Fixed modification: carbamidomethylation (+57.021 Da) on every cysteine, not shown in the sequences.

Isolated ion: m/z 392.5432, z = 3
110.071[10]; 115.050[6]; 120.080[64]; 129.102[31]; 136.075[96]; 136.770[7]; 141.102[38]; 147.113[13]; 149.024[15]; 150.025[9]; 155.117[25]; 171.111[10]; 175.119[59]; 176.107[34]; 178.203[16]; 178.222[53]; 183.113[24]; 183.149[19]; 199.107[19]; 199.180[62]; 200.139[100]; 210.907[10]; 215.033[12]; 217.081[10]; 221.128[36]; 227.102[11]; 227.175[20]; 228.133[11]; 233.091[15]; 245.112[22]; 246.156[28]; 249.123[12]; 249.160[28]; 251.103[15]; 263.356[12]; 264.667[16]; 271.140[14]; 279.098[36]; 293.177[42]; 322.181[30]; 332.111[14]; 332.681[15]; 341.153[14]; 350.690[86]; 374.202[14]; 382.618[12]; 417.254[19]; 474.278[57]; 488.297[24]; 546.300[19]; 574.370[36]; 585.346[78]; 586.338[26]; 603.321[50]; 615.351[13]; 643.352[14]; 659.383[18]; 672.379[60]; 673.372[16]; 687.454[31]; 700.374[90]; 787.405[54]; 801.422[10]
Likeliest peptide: NIFTPEGK(gg)R, very strong
PTMs: a diglycine remnant of ubiquitin on K8
Elemental formula: C51H82N16O16
Mass error: -1.4 ppm
Bond coverage: 7 of 8
Protein match: Mitochondrial carnitine/acylcarnitine carrier protein (SLC25A20, O43772)
Location: 195-203
Measured neutral mass: 1174.608 Da
Fragment ions:
imm. F: 120.08
y1: 175.12
a2: 200.14
b2: 228.13
y5^2+: 350.69
y2: 417.25
y3: 474.28
y4: 603.32
y5: 700.37
y6: 801.42

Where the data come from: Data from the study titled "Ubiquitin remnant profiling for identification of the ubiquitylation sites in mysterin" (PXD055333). The sample was taken from Homo sapiens. Sample conditions: strain: HEK293T; material: cells; genotype: mysterin RING finger mutant (H4014N) overexpression; extract: K-ε-GG ubiquitin remnant peptide enrichment. The sample was digested using trypsin. The peptide ions were fragmented by HCD; the mass spectrometer was Orbitrap Fusion Lumos.